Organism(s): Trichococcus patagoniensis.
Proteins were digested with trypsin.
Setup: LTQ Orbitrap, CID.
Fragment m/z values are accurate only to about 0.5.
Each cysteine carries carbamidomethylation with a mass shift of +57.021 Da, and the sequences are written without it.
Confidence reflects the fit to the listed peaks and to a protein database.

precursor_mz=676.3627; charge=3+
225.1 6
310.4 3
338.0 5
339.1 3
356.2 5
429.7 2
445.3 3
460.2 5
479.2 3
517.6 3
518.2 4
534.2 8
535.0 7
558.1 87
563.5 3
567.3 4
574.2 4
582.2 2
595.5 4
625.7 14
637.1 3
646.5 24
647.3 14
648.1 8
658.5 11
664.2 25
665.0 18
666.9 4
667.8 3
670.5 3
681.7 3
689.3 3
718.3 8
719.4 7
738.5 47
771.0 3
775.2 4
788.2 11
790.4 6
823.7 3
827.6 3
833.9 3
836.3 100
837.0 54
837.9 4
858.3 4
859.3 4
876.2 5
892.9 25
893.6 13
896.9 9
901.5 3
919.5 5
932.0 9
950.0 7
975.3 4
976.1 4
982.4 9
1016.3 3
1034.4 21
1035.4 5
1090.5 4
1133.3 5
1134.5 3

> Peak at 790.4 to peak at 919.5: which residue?
Between the peaks lies a gap of 129.1, matching glutamate (E), for which the residue mass is 129.0.

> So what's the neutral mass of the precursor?
Using (m/z − 1.00728) × 3, the mass is 2026.066 Da.

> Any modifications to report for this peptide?
None to report.

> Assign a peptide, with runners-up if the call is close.
QNLPVLAGTVDETDEKVAK
Estimated probability: 99%

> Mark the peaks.
y16(2+) (836.3) | y16(3+) (558.1) | y14(2+) (738.5) | y17(2+) (892.9) | y12(2+) (646.5) | y9 (1034.4) | y15(2+) (788.2) | b17-NH3(2+) or b17-H2O(2+) (896.9) | b18-H2O(2+) (932.0) | b5-H2O (534.2) | y18(2+) (950.0) | y7 (790.4) | b2-H2O (225.1) | b3 (356.2) | y10 (1133.3) | b3-H2O (338.0) | y9 13C (1035.4) | y8 (919.5) | y5 (574.2) | y10(2+) (567.3) | y9(2+) (517.6) | y13(2+) (681.7) | y4 (445.3) | y10 13C (1134.5) | y6 (689.3)

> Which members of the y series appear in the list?
y4, y5, y6, y7, y8, y9, y10, y12, y13, y14, y15, y16, y17 and y18.